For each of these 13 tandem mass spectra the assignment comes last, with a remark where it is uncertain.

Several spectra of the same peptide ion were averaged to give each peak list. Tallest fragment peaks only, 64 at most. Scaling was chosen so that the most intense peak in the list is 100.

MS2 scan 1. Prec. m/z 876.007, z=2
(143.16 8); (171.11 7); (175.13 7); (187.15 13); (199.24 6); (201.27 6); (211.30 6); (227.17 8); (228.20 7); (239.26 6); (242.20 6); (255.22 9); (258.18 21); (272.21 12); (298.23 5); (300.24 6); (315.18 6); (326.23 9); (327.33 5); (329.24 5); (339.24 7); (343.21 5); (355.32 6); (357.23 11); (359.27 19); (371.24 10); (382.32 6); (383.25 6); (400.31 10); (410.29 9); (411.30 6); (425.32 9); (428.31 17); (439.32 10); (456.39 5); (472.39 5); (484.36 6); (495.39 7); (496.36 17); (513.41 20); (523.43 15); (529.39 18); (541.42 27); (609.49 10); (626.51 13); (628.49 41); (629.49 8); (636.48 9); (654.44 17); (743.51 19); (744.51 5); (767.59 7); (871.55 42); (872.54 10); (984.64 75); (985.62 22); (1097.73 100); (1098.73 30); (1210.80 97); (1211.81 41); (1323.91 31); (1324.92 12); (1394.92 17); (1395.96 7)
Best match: GLGEAIIIIQDVGLSPR
Posterior probability: 99%
Other candidates: -
Modifications: none; Molecular formula: C78H135N21O24
Peak identities:
143.16: a2
171.11: b2
175.13: y1
228.20: b3
255.22: y2-NH3
272.21: y2
329.24: a4
339.24: b4-H2O
357.23: b4
359.27: y3
400.31: a5
410.29: b5-H2O
428.31: b5
472.39: y4
513.41: a6
523.43: b6-H2O
529.39: y5
541.42: b6
626.51: a7
628.49: y6
629.49: y6 M+1
636.48: b7-H2O
654.44: b7
743.51: y7
744.51: y7 M+1
767.59: b8
871.55: y8
872.54: y8 M+1
984.64: y9
985.62: y9 M+1
1097.73: y10
1098.73: y10 M+1
1210.80: y11
1211.81: y11 M+1
1323.91: y12
1324.92: y12 M+1
1394.92: y13
1395.96: y13 M+1

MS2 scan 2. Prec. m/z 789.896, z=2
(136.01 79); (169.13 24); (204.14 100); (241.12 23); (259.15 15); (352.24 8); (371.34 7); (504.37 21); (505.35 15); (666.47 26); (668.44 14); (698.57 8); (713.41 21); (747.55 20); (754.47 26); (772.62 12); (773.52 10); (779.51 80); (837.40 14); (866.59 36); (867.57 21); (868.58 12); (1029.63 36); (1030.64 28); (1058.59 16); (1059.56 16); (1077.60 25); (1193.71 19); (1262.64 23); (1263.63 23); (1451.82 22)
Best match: KEEYYLSYWIGK
Posterior probability: 90%
Other candidates: -
Modifications: none; Molecular formula: C77H107N15O21
Peak identities:
136.01: imm(Y)
204.14: y2
241.12: b2-NH3
666.47: y5
713.41: b5
866.59: y7
867.57: y7 M+1
1029.63: y8
1030.64: y8 M+1
1058.59: b8-H2O
1059.56: b8-NH3
1262.64: b9
1263.63: b9 M+1

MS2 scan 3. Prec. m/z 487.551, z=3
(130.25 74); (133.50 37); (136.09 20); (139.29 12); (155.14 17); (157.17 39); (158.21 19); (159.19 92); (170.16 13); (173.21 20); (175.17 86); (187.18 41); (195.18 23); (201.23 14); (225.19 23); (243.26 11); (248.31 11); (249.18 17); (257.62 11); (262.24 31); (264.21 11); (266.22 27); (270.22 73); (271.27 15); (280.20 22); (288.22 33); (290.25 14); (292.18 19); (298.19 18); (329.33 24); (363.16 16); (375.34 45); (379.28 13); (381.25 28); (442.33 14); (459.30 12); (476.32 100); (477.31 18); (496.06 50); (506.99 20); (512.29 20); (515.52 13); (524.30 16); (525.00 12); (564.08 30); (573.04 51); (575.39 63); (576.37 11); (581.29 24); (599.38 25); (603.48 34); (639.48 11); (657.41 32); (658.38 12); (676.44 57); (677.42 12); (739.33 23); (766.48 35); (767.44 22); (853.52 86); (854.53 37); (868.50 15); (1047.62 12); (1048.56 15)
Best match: HQDMSWTVWDR
Posterior probability: 99%
Other candidates: -
Modifications: none; Molecular formula: C64H89N19O19S
Peak identities:
157.17: y1-H2O
159.19: imm(W)
175.17: y1
249.18: b2-NH3
266.22: b2
288.22: y4 2+
290.25: y2
363.16: b3-H2O
381.25: b3
459.30: y3-NH3
476.32: y3
477.31: y3 M+1
512.29: b4
575.39: y4
576.37: y4 M+1
581.29: b5-H2O
599.38: b5
676.44: y5
677.42: y5 M+1

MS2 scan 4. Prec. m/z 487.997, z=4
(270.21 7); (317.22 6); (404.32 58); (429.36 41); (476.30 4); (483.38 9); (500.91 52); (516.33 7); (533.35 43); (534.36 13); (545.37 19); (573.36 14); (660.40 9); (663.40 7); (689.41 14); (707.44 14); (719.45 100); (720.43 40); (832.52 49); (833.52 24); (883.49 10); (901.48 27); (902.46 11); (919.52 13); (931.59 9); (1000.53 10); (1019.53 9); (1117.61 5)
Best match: GHGGVHDGTTVVLWEWAK
Posterior probability: 99%
Other candidates: -
Modifications: none; Molecular formula: C89H129N25O25
Peak identities:
404.32: y3
500.91: b11-H2O 2+
533.35: y4
534.36: y4 M+1
545.37: b6
660.40: b7
689.41: a8
719.45: y5
720.43: y5 M+1
832.52: y6
833.52: y6 M+1
901.48: b10-H2O
902.46: b10-H2O M+1
919.52: b10
931.59: y7
1000.53: b11-H2O
1117.61: b12

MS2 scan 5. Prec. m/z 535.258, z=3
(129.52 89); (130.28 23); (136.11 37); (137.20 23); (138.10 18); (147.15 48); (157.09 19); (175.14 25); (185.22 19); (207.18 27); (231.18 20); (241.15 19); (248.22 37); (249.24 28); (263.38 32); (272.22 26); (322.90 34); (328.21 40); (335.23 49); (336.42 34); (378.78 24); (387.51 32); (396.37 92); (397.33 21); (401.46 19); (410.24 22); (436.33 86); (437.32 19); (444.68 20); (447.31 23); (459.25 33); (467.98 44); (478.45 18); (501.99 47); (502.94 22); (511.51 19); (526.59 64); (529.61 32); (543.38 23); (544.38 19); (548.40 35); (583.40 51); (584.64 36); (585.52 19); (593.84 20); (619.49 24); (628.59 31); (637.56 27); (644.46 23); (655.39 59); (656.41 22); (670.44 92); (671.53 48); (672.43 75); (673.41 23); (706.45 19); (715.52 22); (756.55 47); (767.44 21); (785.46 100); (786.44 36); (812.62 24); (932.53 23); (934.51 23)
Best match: KREEEFDSFTSTK
Posterior probability: 99%
Other candidates: -
Modifications: none; Molecular formula: C69H106N18O26
Peak identities:
147.15: y1
231.18: y2-NH3
248.22: y2
272.22: b4 2+
335.23: y3
401.46: b6-H2O 2+
410.24: b6 2+
436.33: y4
437.32: y4 M+1
467.98: b7 2+
511.51: b8 2+
529.61: precursor-H2O 3+
543.38: b4
583.40: y5
655.39: b5-NH3
656.41: b5-NH3 M+1
670.44: y6
671.53: y6 M+1
672.43: b5
673.41: b5 M+1
767.44: y7-H2O
785.46: y7
786.44: y7 M+1
932.53: y8
934.51: b7

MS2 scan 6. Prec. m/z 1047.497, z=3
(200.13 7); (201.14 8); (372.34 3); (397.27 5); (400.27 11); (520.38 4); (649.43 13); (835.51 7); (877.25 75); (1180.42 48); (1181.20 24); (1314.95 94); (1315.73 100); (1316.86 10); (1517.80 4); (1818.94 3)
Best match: LAGAAEPGDGPTSAGAATGAGGDVEGRPTEEPFK
Posterior probability: 60%
Other candidates: -
Peak identities:
520.38: y4
649.43: y5
1180.42: y25 2+
1314.95: y28 2+
1517.80: y14

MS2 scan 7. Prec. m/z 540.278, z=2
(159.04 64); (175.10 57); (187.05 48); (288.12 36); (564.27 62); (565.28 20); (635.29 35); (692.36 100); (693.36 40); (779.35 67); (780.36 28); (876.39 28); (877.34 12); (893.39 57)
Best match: GENSGAYIIR
Posterior probability: 99%
Other candidates: -
Modifications: none; Molecular formula: C46H74N14O16
Peak identities:
159.04: a2
175.10: y1
187.05: b2
288.12: y2
564.27: y4
565.28: y4 M+1
635.29: y5
692.36: y6
693.36: y6 M+1
779.35: y7
780.36: y7 M+1
876.39: y8-NH3
877.34: y8-NH3 M+1
893.39: y8

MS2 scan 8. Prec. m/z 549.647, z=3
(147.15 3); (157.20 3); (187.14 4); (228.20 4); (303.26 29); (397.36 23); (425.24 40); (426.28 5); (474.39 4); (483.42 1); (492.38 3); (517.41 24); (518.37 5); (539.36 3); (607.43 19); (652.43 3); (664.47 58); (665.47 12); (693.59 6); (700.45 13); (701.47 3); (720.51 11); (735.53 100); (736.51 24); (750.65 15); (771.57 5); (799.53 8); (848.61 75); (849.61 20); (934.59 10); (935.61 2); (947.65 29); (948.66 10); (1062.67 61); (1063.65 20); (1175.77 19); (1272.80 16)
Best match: FGGLPLDVLAFVDRK
Posterior probability: 99%
Other candidates: -
Modifications: none; Molecular formula: C78H123N19O20
Peak identities:
147.15: y1
187.14: b2-H2O
303.26: y2
425.24: y7 2+ or y11 3+
474.39: y8 2+
492.38: b10 2+
517.41: y4
518.37: y4 M+1
664.47: y5
665.47: y5 M+1
693.59: y12 2+
700.45: b7
701.47: b7 M+1
735.53: y6
736.51: y6 M+1
750.65: y14 2+
799.53: b8
848.61: y7
849.61: y7 M+1
947.65: y8
948.66: y8 M+1
1062.67: y9
1063.65: y9 M+1
1175.77: y10
1272.80: y11

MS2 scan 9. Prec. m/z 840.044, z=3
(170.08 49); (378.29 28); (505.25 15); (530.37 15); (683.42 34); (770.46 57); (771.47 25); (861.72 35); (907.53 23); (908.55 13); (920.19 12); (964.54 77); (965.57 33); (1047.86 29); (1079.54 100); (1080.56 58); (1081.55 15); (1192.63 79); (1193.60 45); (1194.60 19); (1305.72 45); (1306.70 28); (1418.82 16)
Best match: GYWQFDMGDLLIDGHSTGFC(cam)AK
Posterior probability: 90%
Other candidates: -
Modifications: carbamidomethylation on C20; Molecular formula: C113H160N28O34S2
Peak identities:
378.29: y3
683.42: y6
770.46: y7
771.47: y7 M+1
861.72: y16 2+
907.53: y8
908.55: y8 M+1
964.54: y9
965.57: y9 M+1
1047.86: y19-H2O 2+
1079.54: y10
1080.56: y10 M+1
1192.63: y11
1193.60: y11 M+1
1305.72: y12
1306.70: y12 M+1
1418.82: y13

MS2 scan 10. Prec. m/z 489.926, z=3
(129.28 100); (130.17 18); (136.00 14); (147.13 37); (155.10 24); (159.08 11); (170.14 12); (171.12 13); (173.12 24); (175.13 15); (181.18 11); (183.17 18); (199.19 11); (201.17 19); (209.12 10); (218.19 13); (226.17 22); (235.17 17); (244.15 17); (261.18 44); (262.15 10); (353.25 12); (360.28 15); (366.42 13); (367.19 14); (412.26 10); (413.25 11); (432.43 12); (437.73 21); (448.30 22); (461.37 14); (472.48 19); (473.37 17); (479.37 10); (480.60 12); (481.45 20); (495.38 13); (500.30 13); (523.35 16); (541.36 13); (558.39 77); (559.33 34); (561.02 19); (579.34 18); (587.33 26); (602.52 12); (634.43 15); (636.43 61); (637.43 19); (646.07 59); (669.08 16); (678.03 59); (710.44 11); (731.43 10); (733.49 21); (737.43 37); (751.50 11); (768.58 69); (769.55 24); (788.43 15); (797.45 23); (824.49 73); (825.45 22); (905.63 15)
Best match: ISM(ox)SQHPLPTVNK
Posterior probability: 99%
Other candidates: -
Modifications: oxidation on M3; Molecular formula: C63H106N18O20S
Peak identities:
147.13: y1
183.17: b2-H2O
201.17: b2
244.15: y2-NH3
261.18: y2
360.28: y3
461.37: y4
541.36: y5-NH3
558.39: y5
559.33: y5 M+1
561.02: y10 2+
634.43: y11 2+
678.03: y12 2+
751.50: y7-NH3
768.58: y7
769.55: y7 M+1
797.45: b7
905.63: y8

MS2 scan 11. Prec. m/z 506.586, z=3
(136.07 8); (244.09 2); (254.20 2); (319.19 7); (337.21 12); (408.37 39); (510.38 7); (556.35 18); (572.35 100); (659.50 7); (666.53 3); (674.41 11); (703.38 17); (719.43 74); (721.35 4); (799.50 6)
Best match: HQAAFFPFGWGPR
Posterior probability: 90%
Other candidates: -
Modifications: none; Molecular formula: C75H96N20O15
Peak identities:
254.20: y2-H2O
319.19: b3-H2O
337.21: b3
408.37: b4
572.35: y5
674.41: a6
719.43: y6
799.50: b7

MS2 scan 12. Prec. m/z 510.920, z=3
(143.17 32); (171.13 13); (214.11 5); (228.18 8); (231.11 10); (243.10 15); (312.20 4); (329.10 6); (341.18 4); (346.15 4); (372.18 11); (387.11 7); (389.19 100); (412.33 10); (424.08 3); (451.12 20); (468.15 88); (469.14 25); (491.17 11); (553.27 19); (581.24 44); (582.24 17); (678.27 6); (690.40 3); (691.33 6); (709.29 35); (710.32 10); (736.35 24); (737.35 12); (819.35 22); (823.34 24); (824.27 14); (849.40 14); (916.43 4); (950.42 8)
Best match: HGWSINQFGDLTR
Posterior probability: 90%
Other candidates: -
Modifications: none; Molecular formula: C68H99N21O20
Peak identities:
372.18: y3-NH3
389.19: y3
412.33: b7 2+
451.12: b4-NH3
468.15: b4
469.14: b4 M+1
553.27: a5
581.24: b5
582.24: b5 M+1
678.27: b6-NH3
690.40: y6-H2O
691.33: y6-NH3
819.35: y7-NH3
823.34: b7
824.27: b7 M+1
950.42: y8

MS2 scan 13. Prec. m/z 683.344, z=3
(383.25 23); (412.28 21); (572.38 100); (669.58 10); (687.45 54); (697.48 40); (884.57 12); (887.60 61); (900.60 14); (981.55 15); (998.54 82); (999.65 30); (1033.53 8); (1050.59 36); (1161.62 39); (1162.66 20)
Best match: KPWVWWDYVTDFHIR
Posterior probability: 90%
Other candidates: -
Modifications: none; Molecular formula: C102H134N24O22
Peak identities:
383.25: y9-H2O 3+
412.28: b3
572.38: y4
687.45: y5
697.48: b5
887.60: y7
981.55: b7-NH3
998.54: b7
999.65: b7 M+1
1033.53: y8-NH3
1050.59: y8
1161.62: b8
1162.66: b8 M+1

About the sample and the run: The sample was obtained from Zea mays. Method used for fragmentation: HCD. The fragment scans are low resolution (about ±0.5 m/z).